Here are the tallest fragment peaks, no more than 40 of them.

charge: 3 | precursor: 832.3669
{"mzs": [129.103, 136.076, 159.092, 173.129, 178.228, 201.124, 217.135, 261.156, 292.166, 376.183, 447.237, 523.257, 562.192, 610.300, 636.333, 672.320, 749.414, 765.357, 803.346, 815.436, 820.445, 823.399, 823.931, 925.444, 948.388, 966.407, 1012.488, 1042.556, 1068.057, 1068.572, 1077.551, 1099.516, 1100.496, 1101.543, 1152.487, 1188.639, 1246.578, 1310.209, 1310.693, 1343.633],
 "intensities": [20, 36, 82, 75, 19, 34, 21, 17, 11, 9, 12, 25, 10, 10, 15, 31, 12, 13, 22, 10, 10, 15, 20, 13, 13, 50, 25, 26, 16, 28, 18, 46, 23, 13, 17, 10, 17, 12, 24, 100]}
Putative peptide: M(+15.99)GGDGQLQYWPFSSSDLYNWK, 0.90
Mods: oxidation on M1
Chemical formula: C114H155N27O35S
Calculated monoisotopic mass: 2494.0900 Da
Error: -4.4 ppm
Explained intensity: 52%
Cleavages seen: 10 of 20
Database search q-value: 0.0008
Measured neutral mass: 2494.079 Da
Order not fixed by the main ion series: M1-Q6, L7-Q8, S15-L17, N19-K21
Marked peaks: 129.103 (y1-H2O); 136.076 (immonium Y); 159.092 (immonium W); 447.237 (y3); 562.192 (b6); 610.300 (y4); 672.320 (y11^2+); 765.357 (y12^2+); 803.346 (b8); 925.444 (y7); 948.388 (b9-H2O); 966.407 (b9); 1012.488 (y8); 1099.516 (y9); 1152.487 (b10); 1246.578 (y10); 1343.633 (y11)

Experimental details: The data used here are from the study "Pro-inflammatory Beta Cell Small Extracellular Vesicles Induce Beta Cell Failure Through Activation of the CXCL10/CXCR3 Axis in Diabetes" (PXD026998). The specimen is from Mus musculus. The sample: strain: MIN6; material: small extracellular vesicles from beta cells. The protease used was trypsin. Spectra from Orbitrap Fusion Lumos, fragmentation method HCD.